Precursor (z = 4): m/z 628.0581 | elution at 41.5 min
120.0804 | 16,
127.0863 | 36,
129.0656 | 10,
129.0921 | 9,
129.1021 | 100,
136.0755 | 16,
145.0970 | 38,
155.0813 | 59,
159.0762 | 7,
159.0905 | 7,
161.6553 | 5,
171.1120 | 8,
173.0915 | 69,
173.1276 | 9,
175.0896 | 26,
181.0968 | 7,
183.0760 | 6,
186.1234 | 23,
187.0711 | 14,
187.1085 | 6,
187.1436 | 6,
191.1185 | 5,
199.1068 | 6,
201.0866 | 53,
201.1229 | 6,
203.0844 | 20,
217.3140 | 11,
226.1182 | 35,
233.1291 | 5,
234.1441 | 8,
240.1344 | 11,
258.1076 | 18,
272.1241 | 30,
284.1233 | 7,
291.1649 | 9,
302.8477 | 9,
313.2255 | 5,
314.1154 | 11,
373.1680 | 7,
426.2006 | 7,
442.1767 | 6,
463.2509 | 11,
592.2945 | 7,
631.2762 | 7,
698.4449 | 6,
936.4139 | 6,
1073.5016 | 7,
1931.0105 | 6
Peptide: ATAEAMAGELGSIKDKDQTETAGKS (fairly high)
PTMs: none; Share of listed intensity explained: 38%; Cleavages seen: 7 of 24; Protein match: CUE domain protein (IFM60648_03799, A0ABQ1A3V2); Position in protein: 374-398
Matched peaks: 234.1441 is y2, 291.1649 is y3, 463.2509 is y5, 592.2945 is y6, 936.4139 is y9, 173.0915 is b2, 373.1680 is b4, 155.0813 is b2-18, 226.1182 is b3-18, 426.2006 is b5-18, 145.0970 is a2, 258.1076 is internal AGE, 272.1241 is internal AEA

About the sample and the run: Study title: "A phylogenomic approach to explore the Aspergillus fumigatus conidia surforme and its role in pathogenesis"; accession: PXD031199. Recorded for this sample: material: conidial surface peptides (trypsin shaving); medium: potato dextrose agar. Cleavage enzyme: trypsin. Acquisition was done on Q Exactive HF.